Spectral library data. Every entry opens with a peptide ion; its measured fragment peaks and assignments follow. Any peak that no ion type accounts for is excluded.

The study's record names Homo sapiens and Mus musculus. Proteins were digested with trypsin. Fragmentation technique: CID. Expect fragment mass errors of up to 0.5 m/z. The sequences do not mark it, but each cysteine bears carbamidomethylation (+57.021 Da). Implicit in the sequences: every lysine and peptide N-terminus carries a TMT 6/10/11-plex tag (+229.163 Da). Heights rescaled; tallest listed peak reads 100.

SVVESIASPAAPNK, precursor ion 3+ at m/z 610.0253
294.20 ... 14 [y3^2]; 329.80 ... 3 [y4^2]; 376.16 ... 8 [y1]; 377.28 ... 2 [y1 isotope]; 413.92 ... 39 [y6^2]; 457.17 ... 13 [y7^2]; 458.27 ... 30 [b7^2]; 490.19 ... 4 [y2]
501.78 ... 31 [b8^2]; 541.29 ... 11 [b9-18^2]; 576.74 ... 7 [b10-18^2]; 585.91 ... 47 [b10^2]; 587.28 ... 100 [y3]; 588.39 ... 12 [y3 isotope]; 603.94 ... 24 [precursor-18^3]; 621.40 ... 61 [b11^2]
644.26 ... 3 [b4]; 658.30 ... 6 [y4]; 713.38 ... 2 [b5-18]; 729.23 ... 4 [y5]; 826.43 ... 22 [y6]; 827.48 ... 7 [y6 isotope]; 844.55 ... 6 [b6]; 897.41 ... 8 [b7-18]
898.61 ... 3 [b7-18 isotope]; 913.54 ... 6 [y7]; 915.51 ... 12 [b7]; 916.56 ... 4 [b7 isotope]; 1002.45 ... 25 [b8]; 1003.43 ... 9 [b8 isotope]
Conf.: 99%

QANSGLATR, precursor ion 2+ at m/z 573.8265
330.18 ... 32 [a1]; 358.09 ... 60 [b1]; 515.24 ... 30 [a3]; 543.16 ... 100 [b3]; 544.04 ... 35 [b3 isotope]; 604.18 ... 13 [y6]; 718.35 ... 21 [y7]; 789.26 ... 53 [y8]
871.36 ... 35 [b7]; 972.33 ... 19 [b8]
Conf.: 99%

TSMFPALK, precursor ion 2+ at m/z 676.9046
331.04 ... 10 [b1]; 376.10 ... 35 [y1]; 400.15 ... 8 [b2-18]; 489.28 ... 11 [y2]; 531.18 ... 10 [b3-18]; 549.10 ... 25 [b3]; 657.34 ... 100 [y4]; 668.05 ... 60 [precursor-18^2]
696.46 ... 51 [b4]; 804.46 ... 20 [y5]; 864.19 ... 10 [b6]; 935.51 ... 10 [y6]; 959.54 ... 8 [b7-18]; 977.50 ... 13 [b7]
Conf.: 99%

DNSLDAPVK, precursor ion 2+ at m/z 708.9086
345.22 ... 5 [b1]; 376.21 ... 13 [y1]; 377.21 ... 3 [y1 isotope]; 546.30 ... 7 [b3]; 572.23 ... 14 [y3]; 573.26 ... 4 [y3 isotope]; 631.28 ... 5 [a4]; 643.29 ... 80 [y4]
644.34 ... 19 [y4 isotope]; 659.21 ... 6 [b4]; 699.88 ... 23 [precursor-18^2]; 700.60 ... 11 [precursor-17^2]; 774.50 ... 100 [b5]; 845.20 ... 10 [b6]; 942.46 ... 3 [b7]; 1041.42 ... 6 [b8]
1042.37 ... 2 [b8 isotope]
Conf.: 99%